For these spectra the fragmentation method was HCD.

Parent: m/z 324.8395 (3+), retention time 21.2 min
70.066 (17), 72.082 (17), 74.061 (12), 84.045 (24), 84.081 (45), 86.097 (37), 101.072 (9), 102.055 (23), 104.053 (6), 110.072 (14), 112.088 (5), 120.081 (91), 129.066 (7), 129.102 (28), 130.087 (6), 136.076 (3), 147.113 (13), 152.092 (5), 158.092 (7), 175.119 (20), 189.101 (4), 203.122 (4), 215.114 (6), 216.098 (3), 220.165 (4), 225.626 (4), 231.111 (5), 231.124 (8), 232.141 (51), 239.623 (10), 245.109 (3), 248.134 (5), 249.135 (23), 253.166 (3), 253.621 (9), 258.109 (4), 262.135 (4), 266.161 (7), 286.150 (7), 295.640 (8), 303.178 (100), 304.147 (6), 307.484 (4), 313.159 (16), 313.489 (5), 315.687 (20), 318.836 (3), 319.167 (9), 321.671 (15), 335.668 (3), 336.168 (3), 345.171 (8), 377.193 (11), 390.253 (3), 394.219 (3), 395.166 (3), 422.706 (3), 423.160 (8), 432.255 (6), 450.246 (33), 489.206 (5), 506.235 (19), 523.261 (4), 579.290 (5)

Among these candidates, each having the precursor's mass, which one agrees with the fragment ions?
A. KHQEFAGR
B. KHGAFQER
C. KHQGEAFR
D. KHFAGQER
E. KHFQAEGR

It's A: KHQEFAGR. Matched ions (b and y): 13 for A, 5 for B, 5 for C, 3 for D and 4 for E.

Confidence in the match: near certain, 99%
Fragment matches: 175.119 [y1]; 232.141 [y2]; 303.178 [y3]; 152.092 [y3++]; 450.246 [y4]; 225.626 [y4++]; 579.290 [y5]; 422.706 [y7++]; 266.161 [b2]; 394.219 [b3]; 523.261 [b4]; 262.135 [b4++]; 335.668 [b5++]; 158.092 [y1-NH3]; 215.114 [y2-NH3]; 286.150 [y3-NH3]; 345.171 [y6-H2O++]; 249.135 [b2-NH3]; 377.193 [b3-NH3]; 189.101 [b3-NH3++]; 506.235 [b4-NH3]; 253.621 [b4-NH3++]; 318.836 [p-H2O+++]; 129.066 [internal AG]; 258.109 [internal QE]; 395.166 [internal HQE]; 84.045 [immonium E-H2O]; 84.081 [immonium K-NH3]; 101.072 [immonium Q]; 102.055 [immonium E]; 110.072 [immonium H]; 112.088 [immonium R-NH3]; 120.081 [immonium F]